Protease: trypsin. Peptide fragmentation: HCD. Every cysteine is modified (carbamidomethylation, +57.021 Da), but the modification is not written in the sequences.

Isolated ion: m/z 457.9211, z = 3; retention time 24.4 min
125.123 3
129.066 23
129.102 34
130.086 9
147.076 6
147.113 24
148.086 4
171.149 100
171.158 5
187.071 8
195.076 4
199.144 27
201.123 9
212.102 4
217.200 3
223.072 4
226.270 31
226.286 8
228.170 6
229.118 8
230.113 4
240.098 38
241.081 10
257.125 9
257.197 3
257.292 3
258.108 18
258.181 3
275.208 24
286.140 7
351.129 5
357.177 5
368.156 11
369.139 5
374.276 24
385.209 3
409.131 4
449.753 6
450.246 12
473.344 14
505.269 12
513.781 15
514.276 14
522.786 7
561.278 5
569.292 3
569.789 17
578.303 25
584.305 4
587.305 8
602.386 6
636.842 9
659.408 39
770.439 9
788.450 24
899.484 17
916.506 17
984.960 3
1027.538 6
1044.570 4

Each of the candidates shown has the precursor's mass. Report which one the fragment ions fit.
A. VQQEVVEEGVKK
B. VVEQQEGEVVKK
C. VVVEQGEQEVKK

B; VVEQQEGEVVKK. The number of matched b and y ions is 6 for A, 14 for B and 6 for C.

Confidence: 0.99
Assignments: y1-H2O (129.10), y1-NH3 (130.09), y1 (147.11), a2 (171.15), internal EG (187.07), b2 (199.14), internal VE-CO (201.12), internal VK (228.17), internal VE (229.12), internal EQ-CO (230.11), internal EQ-H2O (240.10), internal QQ (257.13), y2-H2O (257.20), internal EQ (258.11), y2-NH3 (258.18), y2 (275.21), internal GEV (286.14), internal VEQ (357.18), y3 (374.28), internal GEVV (385.21), y8-H2O^2 (449.75), y8-NH3^2 (450.25), y4 (473.34), y9-H2O^2 (513.78), y9-NH3^2 (514.28), y9^2 (522.79), y10-H2O^2 (578.30), b5 (584.31), y10^2 (587.31), y5 (602.39), y11^2 (636.84), y6 (659.41), y7-H2O (770.44), y7 (788.45), y8-NH3 (899.48), y8 (916.51), y9-NH3 (1027.54), y9 (1044.57)